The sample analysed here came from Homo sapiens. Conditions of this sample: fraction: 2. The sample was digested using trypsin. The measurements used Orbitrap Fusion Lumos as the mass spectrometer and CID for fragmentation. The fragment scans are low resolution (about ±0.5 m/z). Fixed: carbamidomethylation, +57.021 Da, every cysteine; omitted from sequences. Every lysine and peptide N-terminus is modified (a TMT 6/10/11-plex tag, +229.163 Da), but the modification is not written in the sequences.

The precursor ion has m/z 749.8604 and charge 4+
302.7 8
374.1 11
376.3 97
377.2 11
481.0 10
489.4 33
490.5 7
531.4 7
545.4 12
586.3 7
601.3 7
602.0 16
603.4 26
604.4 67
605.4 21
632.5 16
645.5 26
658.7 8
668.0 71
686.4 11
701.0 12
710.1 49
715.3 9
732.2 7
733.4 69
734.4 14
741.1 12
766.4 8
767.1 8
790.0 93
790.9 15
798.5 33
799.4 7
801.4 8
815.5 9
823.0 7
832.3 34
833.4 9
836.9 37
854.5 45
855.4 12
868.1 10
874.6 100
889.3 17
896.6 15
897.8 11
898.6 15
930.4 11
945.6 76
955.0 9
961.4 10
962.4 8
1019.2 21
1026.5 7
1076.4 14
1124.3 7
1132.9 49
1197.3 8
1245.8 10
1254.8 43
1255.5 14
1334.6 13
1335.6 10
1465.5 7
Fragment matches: {"302.7": "y3 2+", "376.3": "y1", "377.2": "y1 isotope", "481.0": "y6 2+", "489.4": "y2", "490.5": "y2 isotope", "531.4": "b3", "545.4": "y7 2+", "586.3": "y3-H2O", "602.0": "y8 2+", "603.4": "b9 2+", "604.4": "y3", "605.4": "y3 isotope", "645.5": "y9 2+", "668.0": "b10 2+", "710.1": "y10 2+", "733.4": "y4", "734.4": "y4 isotope", "766.4": "y11 2+", "790.0": "b12 2+", "823.0": "y12-H2O 2+", "832.3": "b6 or y12 2+", "854.5": "b13 2+", "896.6": "y13 2+", "945.6": "b15-H2O 2+", "961.4": "b7", "1019.2": "b16 2+", "1076.4": "b8", "1132.9": "b18 2+", "1197.3": "b19 2+", "1245.8": "b20-H2O 2+", "1254.8": "b20 2+", "1334.6": "b10", "1335.6": "b10 isotope", "1465.5": "b11"}
Putative peptide: ATEDGEEDEEMIESIENLEDLK
ID confidence: secure, 99%
Close rivals: none found
Mods: only the fixed ones
Chemical formula: C119[13C]8H204N26[15N]2O52S
Calculated mass: 2995.4109 Da
Share of listed intensity explained: 70%
Protein's organism: Homo sapiens